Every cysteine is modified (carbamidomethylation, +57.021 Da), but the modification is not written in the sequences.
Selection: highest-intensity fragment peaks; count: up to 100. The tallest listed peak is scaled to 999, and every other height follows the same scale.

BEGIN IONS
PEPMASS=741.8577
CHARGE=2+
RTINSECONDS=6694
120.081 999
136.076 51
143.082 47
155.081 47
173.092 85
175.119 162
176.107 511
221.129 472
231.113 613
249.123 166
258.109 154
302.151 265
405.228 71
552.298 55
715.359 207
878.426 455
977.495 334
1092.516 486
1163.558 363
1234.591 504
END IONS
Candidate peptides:
1) FTAADVYYFVMR	very strong, 99%
Modifications: none | Chemical formula: C71H99N15O18S | Matched intensity: 92% | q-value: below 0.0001 | From protein: Na+/H+ antiporter subunit A (NMQ05_00305, A0ACD4B6T3) | Position in protein: 544-555 | Observed mass: 1481.701 Da | Order not shown by the fragments: F1-T2, V10-M11
Peaks accounted for: 120.08 -> imm. F; 136.08 -> imm. Y; 143.08 -> int AA; 155.08 -> int TA-H2O; 173.09 -> int TA; 175.12 -> y1+; 221.13 -> a2+; 231.11 -> b2-H2O+; 249.12 -> b2+; 258.11 -> int AAD; 302.15 -> b3-H2O+; 405.23 -> y3+; 552.30 -> y4+; 715.36 -> y5+; 878.43 -> y6+; 977.50 -> y7+; 1092.52 -> y8+; 1163.56 -> y9+; 1234.59 -> y10+

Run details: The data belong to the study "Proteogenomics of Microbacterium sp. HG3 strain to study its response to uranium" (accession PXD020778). The biological material was derived from Microbacterium sp. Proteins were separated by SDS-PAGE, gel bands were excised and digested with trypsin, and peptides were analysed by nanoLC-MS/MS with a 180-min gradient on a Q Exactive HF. Experimental condition: strain: HG3. The peptides result from digestion with trypsin. Which instrument? Q Exactive HF.